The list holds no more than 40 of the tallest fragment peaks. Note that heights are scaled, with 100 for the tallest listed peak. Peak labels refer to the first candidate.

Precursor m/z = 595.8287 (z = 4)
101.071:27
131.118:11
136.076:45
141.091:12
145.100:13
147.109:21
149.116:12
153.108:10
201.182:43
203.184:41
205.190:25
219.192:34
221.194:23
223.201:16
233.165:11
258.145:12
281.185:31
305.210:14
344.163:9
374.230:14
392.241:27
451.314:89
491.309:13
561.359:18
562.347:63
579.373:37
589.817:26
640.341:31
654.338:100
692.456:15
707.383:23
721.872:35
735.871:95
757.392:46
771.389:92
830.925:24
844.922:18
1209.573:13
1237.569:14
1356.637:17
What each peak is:
  451.314 y1
  579.373 y2
  692.456 y3
  392.241 b1
  491.309 b2
  707.383 b4
  589.817 b8++
  654.338 b9++
  735.871 b10++
  771.389 b11++
  844.922 b12++
  561.359 y2-H2O
  562.347 y2-NH3
  101.071 imm(Q)
  136.076 imm(Y)
  305.210 intact tag
Candidate: (itraq8)-SVTDSIRDEYAFLQK(itraq8)
Assignment confidence: near certain, 99%
Runners-up: none found
Mods: an iTRAQ 8-plex tag on the N-terminus and an iTRAQ 8-plex tag on K15
Monoisotopic mass: 2379.2895 Da
Backbone bonds with an ion: 10 of 14
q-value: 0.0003
Neutral mass: 2379.286 Da

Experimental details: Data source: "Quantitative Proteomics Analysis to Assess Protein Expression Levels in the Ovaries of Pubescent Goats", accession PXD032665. Sample origin: Capra hircus. Digestion of the proteins employed trypsin. Acquired on Q Exactive HF.